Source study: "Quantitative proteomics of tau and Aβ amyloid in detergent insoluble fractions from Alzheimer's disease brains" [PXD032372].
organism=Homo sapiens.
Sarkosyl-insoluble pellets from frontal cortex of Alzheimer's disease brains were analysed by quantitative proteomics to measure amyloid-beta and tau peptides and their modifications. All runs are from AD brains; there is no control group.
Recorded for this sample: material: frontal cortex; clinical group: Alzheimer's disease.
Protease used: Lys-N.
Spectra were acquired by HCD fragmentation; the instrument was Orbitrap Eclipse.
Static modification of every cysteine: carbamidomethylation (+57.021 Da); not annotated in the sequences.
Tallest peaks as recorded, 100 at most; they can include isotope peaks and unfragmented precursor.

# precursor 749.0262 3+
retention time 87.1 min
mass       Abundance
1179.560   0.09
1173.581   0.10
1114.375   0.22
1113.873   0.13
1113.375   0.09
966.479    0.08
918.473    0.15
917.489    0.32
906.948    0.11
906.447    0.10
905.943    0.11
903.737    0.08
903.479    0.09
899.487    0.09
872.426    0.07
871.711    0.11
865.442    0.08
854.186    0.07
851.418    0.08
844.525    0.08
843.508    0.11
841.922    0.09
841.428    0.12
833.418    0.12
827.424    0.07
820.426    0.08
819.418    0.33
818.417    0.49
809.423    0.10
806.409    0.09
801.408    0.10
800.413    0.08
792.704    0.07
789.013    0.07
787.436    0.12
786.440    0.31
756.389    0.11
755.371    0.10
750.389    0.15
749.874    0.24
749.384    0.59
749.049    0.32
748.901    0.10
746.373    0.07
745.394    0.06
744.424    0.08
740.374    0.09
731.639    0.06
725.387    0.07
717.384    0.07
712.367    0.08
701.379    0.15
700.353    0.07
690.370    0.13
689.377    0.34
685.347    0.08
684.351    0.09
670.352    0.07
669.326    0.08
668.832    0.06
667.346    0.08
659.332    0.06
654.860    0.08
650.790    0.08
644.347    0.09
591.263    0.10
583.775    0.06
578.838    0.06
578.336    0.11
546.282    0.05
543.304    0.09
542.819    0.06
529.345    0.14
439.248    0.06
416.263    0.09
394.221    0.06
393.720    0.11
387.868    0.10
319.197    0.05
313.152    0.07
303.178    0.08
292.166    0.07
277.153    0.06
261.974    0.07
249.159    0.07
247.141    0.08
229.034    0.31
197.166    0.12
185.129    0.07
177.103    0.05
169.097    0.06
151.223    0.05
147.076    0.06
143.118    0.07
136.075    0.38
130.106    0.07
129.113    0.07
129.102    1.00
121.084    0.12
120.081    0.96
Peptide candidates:
#1 KECKIEYDDFVECLLRQ - secure, 99%
Calculated mass: 2244.0555 Da
Error: +0.6 ppm
Intensity explained: 31%
Protein: NADH dehydrogenase [ubiquinone] iron-sulfur protein 5 (NDUFS5, O43920)
Taxon: Homo sapiens
Precursor neutral mass: 2244.057 Da
Peak labels: 120.081 is imm(F), 121.084 is imm(F) isotope, 129.113 is imm(R), 136.075 is imm(Y), 147.076 is y1, 303.178 is y2, 416.263 is y3, 529.345 is y4, 543.304 is internal CLLR, 591.263 is b9^2+, 689.377 is y5, 800.413 is y6-H2O, 818.417 is y6, 819.418 is y6 isotope, 820.426 is y6 2nd isotope, 899.487 is y7-H2O, 905.943 is y14-NH3^2+, 906.447 is y14-NH3^2+ isotope, 906.948 is y14-NH3^2+ 2nd isotope, 917.489 is y7